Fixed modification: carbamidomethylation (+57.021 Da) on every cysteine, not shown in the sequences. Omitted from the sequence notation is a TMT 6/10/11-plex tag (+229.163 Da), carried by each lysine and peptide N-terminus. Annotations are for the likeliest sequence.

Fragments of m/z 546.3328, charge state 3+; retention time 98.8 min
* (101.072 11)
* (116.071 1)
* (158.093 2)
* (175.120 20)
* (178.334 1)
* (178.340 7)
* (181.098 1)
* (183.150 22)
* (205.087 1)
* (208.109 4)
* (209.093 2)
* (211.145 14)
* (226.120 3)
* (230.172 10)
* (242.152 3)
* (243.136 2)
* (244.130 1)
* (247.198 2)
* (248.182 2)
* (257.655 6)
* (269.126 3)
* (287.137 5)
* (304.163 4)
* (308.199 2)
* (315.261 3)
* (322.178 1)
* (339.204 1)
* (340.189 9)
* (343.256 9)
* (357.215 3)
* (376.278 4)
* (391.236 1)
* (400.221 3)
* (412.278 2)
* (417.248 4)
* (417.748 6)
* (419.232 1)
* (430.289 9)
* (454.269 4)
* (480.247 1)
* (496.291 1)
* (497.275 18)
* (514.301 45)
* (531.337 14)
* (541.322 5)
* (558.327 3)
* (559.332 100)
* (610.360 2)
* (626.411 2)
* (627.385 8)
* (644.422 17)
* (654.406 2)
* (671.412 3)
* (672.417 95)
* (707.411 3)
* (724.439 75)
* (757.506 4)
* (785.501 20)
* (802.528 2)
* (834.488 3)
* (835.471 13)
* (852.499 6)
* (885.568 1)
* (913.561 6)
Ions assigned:
- y1, 175.120
- y2, 304.163
- y3, 417.248
- y4, 514.301
- y4 2+, 257.655
- y5, 627.385
- y6, 724.439
- y7, 852.499
- b1, 343.256
- b2, 430.289
- b3, 559.332
- b4, 672.417
- b5, 785.501
- b6, 913.561
- y1-NH3, 158.093
- y2-NH3, 287.137
- y3-NH3, 400.221
- y4-H2O, 496.291
- y4-NH3, 497.275
- y5-NH3, 610.360
- y6-NH3, 707.411
- y7-H2O, 834.488
- y7-NH3, 835.471
- y7-H2O 2+, 417.748
- b2-H2O, 412.278
- b3-H2O, 541.322
- b4-H2O, 654.406
- a1, 315.261
- a3, 531.337
- a4, 644.422
- a5, 757.506
- a6, 885.568
- int(PL-CO), 183.150
- int(PL), 211.145
- int(QP), 226.120
- int(IQ), 242.152
- int(EL), 243.136
- int(PLP), 308.199
- int(PLE-H2O), 322.178
- int(IQP), 339.204
- int(PLE), 340.189
- immonium Q, 101.072
- whole tag, 230.172
Proposed sequence: LSELIQPLPLER (0.99)
PTMs: only the fixed ones
Precursor mass error: +0.2 ppm
Matched intensity: 92%
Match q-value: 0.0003
Protein: Kallikrein-6 (KLK6, Q92876)
Protein positions: 118-129
Species: Homo sapiens
Precursor neutral mass: 1635.977 Da

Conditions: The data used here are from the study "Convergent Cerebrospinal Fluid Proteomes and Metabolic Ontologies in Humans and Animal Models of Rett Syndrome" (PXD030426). The study covers Homo sapiens and Rattus norvegicus. The protein sample was treated with trypsin for digestion. The fragmentation method was HCD, and the measurements were made on Orbitrap Fusion Lumos.